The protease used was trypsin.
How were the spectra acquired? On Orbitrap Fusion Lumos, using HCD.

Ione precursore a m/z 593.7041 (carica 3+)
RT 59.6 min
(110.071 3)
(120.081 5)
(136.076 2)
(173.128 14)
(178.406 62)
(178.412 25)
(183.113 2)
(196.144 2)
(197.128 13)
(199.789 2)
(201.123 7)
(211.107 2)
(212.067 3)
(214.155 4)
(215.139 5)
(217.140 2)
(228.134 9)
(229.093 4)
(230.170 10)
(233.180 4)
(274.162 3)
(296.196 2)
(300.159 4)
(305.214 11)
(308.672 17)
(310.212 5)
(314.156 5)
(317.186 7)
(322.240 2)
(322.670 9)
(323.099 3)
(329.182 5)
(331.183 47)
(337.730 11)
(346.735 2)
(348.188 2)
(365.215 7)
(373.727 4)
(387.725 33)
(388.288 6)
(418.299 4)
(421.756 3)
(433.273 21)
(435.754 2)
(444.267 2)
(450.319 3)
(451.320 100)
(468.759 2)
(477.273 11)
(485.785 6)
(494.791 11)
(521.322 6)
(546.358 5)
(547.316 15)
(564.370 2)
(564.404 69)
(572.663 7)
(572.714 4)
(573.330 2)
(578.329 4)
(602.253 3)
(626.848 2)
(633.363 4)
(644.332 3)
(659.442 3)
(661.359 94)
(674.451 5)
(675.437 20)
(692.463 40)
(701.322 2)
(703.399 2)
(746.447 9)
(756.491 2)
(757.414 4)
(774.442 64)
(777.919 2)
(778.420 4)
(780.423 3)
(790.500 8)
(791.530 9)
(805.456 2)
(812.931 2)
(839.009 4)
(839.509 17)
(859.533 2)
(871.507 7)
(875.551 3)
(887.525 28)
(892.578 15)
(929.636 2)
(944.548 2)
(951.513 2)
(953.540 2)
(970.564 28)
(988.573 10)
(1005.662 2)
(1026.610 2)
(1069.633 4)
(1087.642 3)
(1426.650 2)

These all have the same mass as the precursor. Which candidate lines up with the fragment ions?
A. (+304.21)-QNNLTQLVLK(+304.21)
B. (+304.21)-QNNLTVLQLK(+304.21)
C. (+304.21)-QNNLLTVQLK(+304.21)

Candidate C, (+304.21)-QNNLLTVQLK(+304.21). b and y ions with a match: 7 for A, 10 for B and 14 for C.

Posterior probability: 0.99
Fragment annotation:
ion	m/z
y_1+ +K(+304.21)	451.320
y_2+ +L	564.404
y_3+ +Q	692.463
y_3++	346.735
y_4+ +V	791.530
y_5+ +T	892.578
y_6+ +L	1005.662
b_1+ +(+304.21)-Q	433.273
b_2+ +N	547.316
b_3+ +N	661.359
b_4+ +L	774.442
b_5+ +L	887.525
b_6+ +T	988.573
b_7+ +V	1087.642
y_3-H2O+	674.451
y_3-NH3+	675.437
y_5-NH3+	875.551
b_3-NH3+	644.332
b_4-NH3+	757.414
b_6-H2O+	970.564
b_7-H2O+	1069.633
a_3+	633.363
a_4+	746.447
a_5+	859.533
internal TV-CO	173.128
internal TV-H2O	183.113
internal LT-H2O	197.128
internal TV	201.123
internal LT	215.139
internal NL	228.134
internal NN	229.093
internal TVQ	329.182
intact tag	305.214